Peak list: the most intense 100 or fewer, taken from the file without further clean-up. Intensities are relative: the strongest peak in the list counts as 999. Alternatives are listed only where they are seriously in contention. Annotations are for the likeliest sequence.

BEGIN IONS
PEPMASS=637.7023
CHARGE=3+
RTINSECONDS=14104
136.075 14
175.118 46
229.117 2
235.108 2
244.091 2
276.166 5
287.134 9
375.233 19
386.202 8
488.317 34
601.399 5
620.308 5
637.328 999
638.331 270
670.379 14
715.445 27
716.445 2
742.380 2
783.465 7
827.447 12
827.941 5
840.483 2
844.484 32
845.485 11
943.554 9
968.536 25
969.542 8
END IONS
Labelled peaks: 175.118 y1 +R | 276.166 y2 +T | 375.233 y3 +V | 488.317 y4 +L | 601.399 y5 +L | 715.445 y6 +N | 844.484 y7 +E | 943.554 y8 +V | 670.379 b6 | 783.465 b7 +L | 840.483 b8 +G | 968.536 b9 +Q | 229.117 internal LD | 244.091 internal EN | 716.445 y6 13C | 845.485 y7 13C | 969.542 b9 13C
Top hit: KALLDELGQVENLLVTR, 0.99
Calculated mass: 1910.0837 Da; Precursor error: +0.7 ppm; Explained intensity: 16%; Bonds covered: 11 of 16; Source protein: Glycosyltransferase (PP_4940, Q88D87); Position in protein: 167-183; Protein's organism: Pseudomonas putida; Observed mass: 1910.085 Da; Order not fixed by the main ion series: K1-E6

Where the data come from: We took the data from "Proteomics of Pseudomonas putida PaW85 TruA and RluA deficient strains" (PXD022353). This sample is of Pseudomonas putida KT2440 origin. Recorded for this sample: strain: PaW85 (KT2440 isogenic); material: whole cells; genotype: truA deletion; medium: M9 glucose + casamino acids; time: mid-log phase. Protein cleavage by trypsin. MS/MS acquired on LTQ Orbitrap XL.